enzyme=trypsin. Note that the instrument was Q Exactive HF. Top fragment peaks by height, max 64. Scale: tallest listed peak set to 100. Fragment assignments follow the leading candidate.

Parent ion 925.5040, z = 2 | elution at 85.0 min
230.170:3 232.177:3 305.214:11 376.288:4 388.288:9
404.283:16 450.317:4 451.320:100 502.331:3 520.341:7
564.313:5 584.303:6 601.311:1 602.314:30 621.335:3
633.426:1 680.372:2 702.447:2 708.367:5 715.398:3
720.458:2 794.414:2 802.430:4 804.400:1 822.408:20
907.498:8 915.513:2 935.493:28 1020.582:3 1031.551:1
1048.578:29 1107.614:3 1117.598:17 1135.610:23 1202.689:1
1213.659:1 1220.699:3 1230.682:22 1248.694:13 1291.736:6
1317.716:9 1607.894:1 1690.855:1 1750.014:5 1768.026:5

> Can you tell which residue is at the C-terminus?
Lysine (K).

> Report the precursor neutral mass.
Multiplying (m/z − 1.00728) by 2 gives a neutral mass of 1848.993 Da.

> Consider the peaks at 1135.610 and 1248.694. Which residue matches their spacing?
For a gap of 113.084, the match is leucine or isoleucine (L/I), with residue mass 113.084.

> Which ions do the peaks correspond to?
451.320 (y1 +K[+304.2071]); 602.314 (y2 +C[+47.9847]); 715.398 (y3 +I); 802.430 (y4 +S); 915.513 (y5 +L); 404.283 (b1 +[+304.2071]-V); 564.313 (b2 +C[+57.0215]); 621.335 (b3 +G); 708.367 (b4 +S); 822.408 (b5 +N); 935.493 (b6 +L); 1048.578 (b7 +L); 1135.610 (b8 +S); 1248.694 (b9 +I); 584.303 (y2-H2O); 804.400 (b5-H2O); 1031.551 (b7-NH3); 1117.598 (b8-H2O); 1230.682 (b9-H2O); 376.288 (a1); 680.372 (a4); 794.414 (a5); 907.498 (a6); 1020.582 (a7); 1107.614 (a8); 1220.699 (a9); 305.214 (tag ion)

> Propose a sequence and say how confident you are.
#1 [+304.2071]-VC[+57.0215]GSNLLSIC[+47.9847]K[+304.2071] (90%)

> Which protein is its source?
Myelin proteolipid protein (Plp1, P60203), residues 219 to 229 (shared; other genes: 2).

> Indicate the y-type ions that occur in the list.
y1, y2, y3, y4 and y5.